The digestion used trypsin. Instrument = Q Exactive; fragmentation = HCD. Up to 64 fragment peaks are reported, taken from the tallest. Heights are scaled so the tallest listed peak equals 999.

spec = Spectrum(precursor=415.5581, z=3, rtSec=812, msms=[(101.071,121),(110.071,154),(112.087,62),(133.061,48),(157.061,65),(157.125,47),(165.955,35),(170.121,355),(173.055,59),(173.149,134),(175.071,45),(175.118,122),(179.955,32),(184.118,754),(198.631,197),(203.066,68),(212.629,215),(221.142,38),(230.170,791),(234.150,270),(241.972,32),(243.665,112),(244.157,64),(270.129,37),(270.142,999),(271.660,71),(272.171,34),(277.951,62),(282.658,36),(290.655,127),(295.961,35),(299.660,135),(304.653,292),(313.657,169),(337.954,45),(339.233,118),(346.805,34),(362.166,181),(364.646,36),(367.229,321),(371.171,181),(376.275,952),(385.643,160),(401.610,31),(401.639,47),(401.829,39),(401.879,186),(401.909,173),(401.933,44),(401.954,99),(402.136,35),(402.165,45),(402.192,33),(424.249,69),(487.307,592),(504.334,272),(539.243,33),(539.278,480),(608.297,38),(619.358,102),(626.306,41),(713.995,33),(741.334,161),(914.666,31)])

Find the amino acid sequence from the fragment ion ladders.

The precursor at m/z 415.5581 with charge 3+ has a neutral mass of 1243.652 Da.

From the C-terminus, the y series, with water plus one proton (19.018) as its origin:
y1 376.275: +357.257 = K(+229.16)
y2 504.334: +128.059 = Q
y3 619.358: +115.024 = D
Spacing between the final y ion and MH+: 625.30 = a stretch that the mass alone does not identify

b ions, from the N-terminus, starting at a proton (1.007):
b1 367.229: +366.222 = H with the terminal +229.16
b2 424.249: +57.020 = G
b3 539.278: +115.029 = D
b4 626.306: +87.028 = S
b5 741.334: +115.028 = D
MH+ minus water minus the last b ion: 485.32 = a mass that would fit K(+229.16) + Q

Sequence matched: [TMT6plex]-HGDSDQK[TMT6plex] (theoretical mass 1243.656 Da).

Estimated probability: 99%
Fragment ions: 101.071 = imm Q | 110.071 = imm H | 173.055 = int GD | 175.071 = int DS-28 | 184.118 = b1^2 | 203.066 = int DS | 212.629 = b2^2 | 230.170 = cleaved tag | 244.157 = y2-17^2 | 270.142 = b3^2 | 304.653 = b4-18^2 | 313.657 = b4^2 | 339.233 = a1 | 362.166 = b5-18^2 | 367.229 = b1 | 371.171 = b5^2 | 376.275 = y1 | 424.249 = b2 | 487.307 = y2-17 | 504.334 = y2 | 539.278 = b3 | 608.297 = b4-18 | 619.358 = y3 | 626.306 = b4 | 741.334 = b5